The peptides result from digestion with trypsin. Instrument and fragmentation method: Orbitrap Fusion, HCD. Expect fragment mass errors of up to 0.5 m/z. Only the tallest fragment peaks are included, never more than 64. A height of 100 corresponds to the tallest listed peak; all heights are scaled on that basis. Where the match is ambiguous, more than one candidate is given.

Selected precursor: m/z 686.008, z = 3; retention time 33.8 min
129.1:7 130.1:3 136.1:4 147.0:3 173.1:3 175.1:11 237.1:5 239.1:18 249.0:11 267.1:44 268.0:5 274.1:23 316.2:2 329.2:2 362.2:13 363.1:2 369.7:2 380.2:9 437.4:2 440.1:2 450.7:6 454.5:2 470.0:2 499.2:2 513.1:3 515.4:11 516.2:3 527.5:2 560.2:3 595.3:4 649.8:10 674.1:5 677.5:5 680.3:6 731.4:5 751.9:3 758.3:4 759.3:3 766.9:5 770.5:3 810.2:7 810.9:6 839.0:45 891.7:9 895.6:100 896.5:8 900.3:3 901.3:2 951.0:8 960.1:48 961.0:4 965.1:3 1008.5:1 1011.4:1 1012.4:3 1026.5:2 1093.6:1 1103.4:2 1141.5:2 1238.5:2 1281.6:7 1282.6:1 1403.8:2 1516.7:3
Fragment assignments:
| m/z | ion |
|---|---|
| 895.6 | y16(2+) |
| 960.1 | y17(2+) |
| 839.0 | y15(2+) |
| 267.1 | b2 |
| 274.1 | y2 |
| 239.1 | a2 |
| 362.2 | b3-H2O |
| 249.0 | b2-H2O |
| 515.4 | y8(2+) |
| 175.1 | y1 |
| 649.8 | y11(2+) |
| 891.7 | b16(2+) |
| 380.2 | b3 |
| 951.0 | y17-H2O(2+) |
| 680.3 | parent-H2O(3+) |
| 731.4 | y12(2+) |
| 766.9 | y13(2+) |
| 758.3 | b7 |
| 136.1 | Y immonium |
| 595.3 | b6 |
| 1012.4 | y8-NH3 |
| 363.1 | b3-H2O isotope |
Candidates, best first: {"HEIGSAYPGDEVREIEVR": "99%"}
Modified residues: none
Monoisotopic mass: 2055.0021 Da
Explained intensity: 74%
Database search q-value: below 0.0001